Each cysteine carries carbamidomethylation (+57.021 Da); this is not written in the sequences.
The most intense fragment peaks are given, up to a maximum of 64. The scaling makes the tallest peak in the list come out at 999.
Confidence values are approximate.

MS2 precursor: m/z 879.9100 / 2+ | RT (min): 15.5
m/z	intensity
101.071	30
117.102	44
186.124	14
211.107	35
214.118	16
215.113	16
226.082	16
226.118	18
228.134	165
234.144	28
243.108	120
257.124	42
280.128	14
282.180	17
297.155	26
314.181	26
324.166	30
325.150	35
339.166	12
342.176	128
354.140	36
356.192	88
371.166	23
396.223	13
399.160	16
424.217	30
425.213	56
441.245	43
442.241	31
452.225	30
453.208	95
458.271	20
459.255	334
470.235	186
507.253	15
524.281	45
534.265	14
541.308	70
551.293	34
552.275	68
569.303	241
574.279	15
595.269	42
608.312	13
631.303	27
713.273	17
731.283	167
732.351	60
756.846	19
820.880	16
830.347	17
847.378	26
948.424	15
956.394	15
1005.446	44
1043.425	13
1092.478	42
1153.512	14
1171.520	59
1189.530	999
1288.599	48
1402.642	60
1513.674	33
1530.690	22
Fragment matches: imm. Q 101.071, int NV-CO 186.124, b2-NH3 211.107, int NV 214.118, int QN-CO 215.113, int PQ 226.118, b2 228.134, y2 234.144, int QN 243.108, int QQ 257.124, b3-NH3 339.166, int QNV 342.176, b3 356.192, int QQN 371.166, y4-H2O 441.245, a4 442.241, b4-H2O 452.225, b4-NH3 453.208, y4 459.255, b4 470.235, a5 541.308, b5-H2O 551.293, b5-NH3 552.275, b5 569.303, y5 574.279, y12^2 595.269, y6 631.303, y7 732.351, y15-H2O^2 756.846, y16-H2O^2 820.880, y8-NH3 830.347, y8 847.378, y9 948.424, y10 1005.446, y11 1092.478, y12-H2O 1171.520, y12 1189.530, y13 1288.599, y14 1402.642, y15-NH3 1513.674, y15 1530.690
Candidate peptides:
- VQQNVPSGTDTGDPQSK with an M+1 precursor [0.90]
Modifications: none
Chemical formula: C71H116N22O30
Theoretical neutral mass: 1756.8228 Da
Intensity explained: 83%
From protein: Apolipoprotein L1 (APOL1, O14791)
Position in protein: 34-50
Protein's organism: Homo sapiens
Neutral mass: 1757.805 Da (M+1 peak)

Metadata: Organism: Homo sapiens. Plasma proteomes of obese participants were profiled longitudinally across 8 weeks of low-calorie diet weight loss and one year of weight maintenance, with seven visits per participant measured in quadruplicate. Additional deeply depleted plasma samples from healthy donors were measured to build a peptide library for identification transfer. Sample conditions: material: blood plasma; clinical group: obesity; extract: undepleted plasma digest. Enzyme used for proteolysis: trypsin. The method of fragmentation was HCD.